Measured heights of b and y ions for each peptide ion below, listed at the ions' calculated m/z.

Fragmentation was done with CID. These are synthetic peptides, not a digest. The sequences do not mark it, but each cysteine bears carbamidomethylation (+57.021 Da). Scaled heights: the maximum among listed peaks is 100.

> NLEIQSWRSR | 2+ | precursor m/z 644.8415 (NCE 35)
228.134 23 = b2,
262.151 9 = y2,
346.185 1 = y5++,
357.177 28 = b3,
410.215 5 = y6++,
418.252 3 = y3,
466.757 100 = y7++,
470.261 9 = b4,
514.270 3 = b8++,
531.278 22 = y8++,
587.820 24 = y9++,
598.320 3 = b5,
604.331 8 = y4,
685.352 2 = b6,
691.363 11 = y5,
819.422 11 = y6,
871.431 1 = b7,
932.506 10 = y7,
1027.532 20 = b8,
1061.549 5 = y8,
1114.564 13 = b9,
1174.633 1 = y9

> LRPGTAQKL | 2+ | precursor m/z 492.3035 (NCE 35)
260.197 19 = y2,
270.192 57 = b2,
298.679 2 = b6++,
309.184 1 = y6++,
357.711 1 = y7++,
362.709 7 = b7++,
367.245 1 = b3,
388.255 2 = y3,
424.267 1 = b4,
426.756 16 = b8++,
435.761 54 = y8++,
459.293 3 = y4,
525.314 8 = b5,
560.340 1 = y5,
596.352 23 = b6,
617.362 1 = y6,
714.414 58 = y7,
724.410 100 = b7,
852.505 7 = b8,
870.516 1 = y8

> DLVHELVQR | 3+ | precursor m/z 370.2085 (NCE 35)
152.092 1 = y2++,
175.119 1 = y1,
229.118 12 = b2,
233.126 1 = b4++,
258.169 1 = y4++,
297.648 1 = b5++,
303.178 7 = y2,
322.690 1 = y5++,
328.187 1 = b3,
354.190 1 = b6++,
391.219 5 = y6++,
402.246 4 = y3,
403.724 2 = b7++,
440.754 100 = y7++,
465.246 1 = b4,
467.753 1 = b8++,
497.296 7 = y8++,
515.330 1 = y4,
594.288 1 = b5,
644.373 1 = y5,
707.372 1 = b6,
781.432 1 = y6,
806.441 1 = b7

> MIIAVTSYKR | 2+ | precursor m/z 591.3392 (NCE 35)
175.119 3 = y1,
245.132 25 = b2,
303.214 3 = y2,
327.682 1 = y5++,
358.216 14 = b3,
377.216 7 = y6++,
412.735 11 = y7++,
429.253 17 = b4,
466.277 8 = y3,
469.277 100 = y8++,
525.819 15 = y9++,
528.321 9 = b5,
553.309 20 = y4,
629.369 3 = b6,
654.357 68 = y5,
716.401 1 = b7,
753.425 46 = y6,
824.462 65 = y7,
879.464 8 = b8,
937.547 51 = y8,
1007.559 2 = b9,
1050.631 2 = y9

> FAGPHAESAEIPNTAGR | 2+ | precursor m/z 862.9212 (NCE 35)
276.134 1 = b3,
303.178 1 = y3,
373.187 1 = b4,
399.182 1 = b8++,
404.225 2 = y4,
429.227 1 = y8++,
499.222 1 = b10++,
508.262 1 = y10++,
510.246 9 = b5,
518.268 3 = y5,
581.283 20 = b6,
604.291 1 = b12++,
608.302 1 = y12++,
615.321 100 = y6,
661.312 1 = b13++,
676.831 14 = y13++,
710.326 21 = b7,
725.358 19 = y14++,
728.405 36 = y7,
747.355 1 = b15++,
753.868 37 = y15++,
775.865 1 = b16++,
789.387 9 = y16++,
797.358 8 = b8,
857.448 7 = y8,
868.395 2 = b9,
928.485 14 = y9,
997.437 30 = b10,
1015.517 38 = y10,
1110.521 62 = b11,
1144.559 41 = y11,
1207.574 1 = b12,
1215.596 31 = y12,
1321.617 1 = b13,
1352.655 4 = y13,
1422.665 1 = b14,
1449.708 1 = y14,
1493.702 2 = b15,
1506.729 1 = y15,
1550.723 1 = b16

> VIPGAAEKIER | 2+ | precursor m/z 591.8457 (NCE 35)
175.119 1 = y1,
213.160 1 = b2,
304.162 1 = y2,
310.213 1 = b3,
337.695 1 = y5++,
367.234 1 = b4,
373.214 1 = y6++,
408.732 1 = y7++,
417.246 1 = y3,
437.243 1 = y8++,
438.271 1 = b5,
440.269 1 = b9++,
485.769 100 = y9++,
504.790 1 = b10++,
509.308 1 = b6,
542.311 1 = y10++,
545.341 1 = y4,
638.351 1 = b7,
674.383 1 = y5,
745.420 1 = y6,
766.446 1 = b8,
816.457 1 = y7,
873.479 1 = y8,
879.530 1 = b9,
970.532 9 = y9,
1008.572 1 = b10